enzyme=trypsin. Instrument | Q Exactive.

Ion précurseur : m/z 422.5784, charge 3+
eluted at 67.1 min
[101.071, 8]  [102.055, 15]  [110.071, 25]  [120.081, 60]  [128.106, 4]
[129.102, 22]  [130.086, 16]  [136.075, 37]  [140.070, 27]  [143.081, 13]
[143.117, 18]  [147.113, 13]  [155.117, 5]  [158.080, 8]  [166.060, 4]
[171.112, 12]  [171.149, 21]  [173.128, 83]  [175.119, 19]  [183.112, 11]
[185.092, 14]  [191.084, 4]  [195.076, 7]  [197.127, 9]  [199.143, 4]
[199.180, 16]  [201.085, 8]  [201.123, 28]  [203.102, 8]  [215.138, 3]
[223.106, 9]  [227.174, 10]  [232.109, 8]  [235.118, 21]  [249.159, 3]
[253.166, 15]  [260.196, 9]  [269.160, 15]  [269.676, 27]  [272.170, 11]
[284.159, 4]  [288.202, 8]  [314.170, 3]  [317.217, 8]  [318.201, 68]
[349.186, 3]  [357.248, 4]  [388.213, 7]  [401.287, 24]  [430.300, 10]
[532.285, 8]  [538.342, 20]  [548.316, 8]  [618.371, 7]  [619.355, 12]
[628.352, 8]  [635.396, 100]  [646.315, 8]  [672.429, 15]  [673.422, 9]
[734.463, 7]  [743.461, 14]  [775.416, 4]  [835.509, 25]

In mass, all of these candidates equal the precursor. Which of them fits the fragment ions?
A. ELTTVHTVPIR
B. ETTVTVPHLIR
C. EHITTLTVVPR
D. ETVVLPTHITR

The answer is ETTVTVPHLIR, option B. Matching the b and y ions to the spectrum gives 2 for A, 9 for B, 2 for C and 1 for D.

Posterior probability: 99%
Assignments: y1 = 175.119 | y2 = 288.202 | y3 = 401.287 | y4 = 538.342 | y4²⁺ = 269.676 | y5 = 635.396 | y5²⁺ = 318.201 | y6 = 734.463 | y7 = 835.509 | y5-NH3 = 618.371 | a1 = 102.055 | a2 = 203.102 | imm(H) = 110.071